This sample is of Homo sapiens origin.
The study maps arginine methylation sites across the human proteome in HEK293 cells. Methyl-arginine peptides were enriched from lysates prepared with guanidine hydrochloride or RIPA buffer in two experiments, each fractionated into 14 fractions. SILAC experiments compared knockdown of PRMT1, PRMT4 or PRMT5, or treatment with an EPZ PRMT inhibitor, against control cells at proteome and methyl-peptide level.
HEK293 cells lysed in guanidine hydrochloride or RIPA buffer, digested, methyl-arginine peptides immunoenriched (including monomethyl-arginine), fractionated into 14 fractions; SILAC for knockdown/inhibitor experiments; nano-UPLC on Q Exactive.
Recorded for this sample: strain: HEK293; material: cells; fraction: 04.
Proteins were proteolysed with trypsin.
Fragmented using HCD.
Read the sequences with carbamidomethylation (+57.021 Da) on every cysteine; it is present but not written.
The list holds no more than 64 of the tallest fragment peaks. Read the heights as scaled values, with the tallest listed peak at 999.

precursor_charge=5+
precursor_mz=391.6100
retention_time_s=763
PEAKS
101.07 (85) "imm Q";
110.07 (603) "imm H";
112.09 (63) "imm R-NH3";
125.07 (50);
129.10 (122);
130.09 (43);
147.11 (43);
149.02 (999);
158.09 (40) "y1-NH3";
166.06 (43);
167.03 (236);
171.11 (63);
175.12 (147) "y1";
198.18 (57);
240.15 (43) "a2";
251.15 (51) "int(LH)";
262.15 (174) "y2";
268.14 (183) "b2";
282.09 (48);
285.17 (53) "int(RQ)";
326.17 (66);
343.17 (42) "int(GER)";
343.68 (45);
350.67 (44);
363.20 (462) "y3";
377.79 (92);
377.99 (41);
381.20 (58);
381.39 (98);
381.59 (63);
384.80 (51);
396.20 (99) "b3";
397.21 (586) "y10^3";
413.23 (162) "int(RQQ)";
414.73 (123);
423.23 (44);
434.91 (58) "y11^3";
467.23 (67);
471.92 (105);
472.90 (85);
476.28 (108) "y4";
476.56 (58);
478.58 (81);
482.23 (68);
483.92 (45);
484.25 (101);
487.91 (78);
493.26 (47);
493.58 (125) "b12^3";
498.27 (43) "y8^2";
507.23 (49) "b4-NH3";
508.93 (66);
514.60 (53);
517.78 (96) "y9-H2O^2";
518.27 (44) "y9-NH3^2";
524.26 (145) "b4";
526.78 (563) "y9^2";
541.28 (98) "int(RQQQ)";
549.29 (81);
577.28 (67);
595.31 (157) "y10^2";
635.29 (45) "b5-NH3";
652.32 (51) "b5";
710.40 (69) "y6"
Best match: [-17.0265]-QRQQQLHGERPHLTSR
Conf.: firm
Lower-ranked matches: nothing close
Modifications: cyclisation to pyroglutamate on the N-terminus | Chemical formula: C81H132N32O25 | Calculated monoisotopic mass: 1953.0041 Da | Mass error: +4.8 ppm | Bond coverage: 12 of 15 | Source protein: Coiled-coil domain-containing protein 137 (CCDC137, Q6PK04) | Organism: Homo sapiens | Neutral mass: 1953.014 Da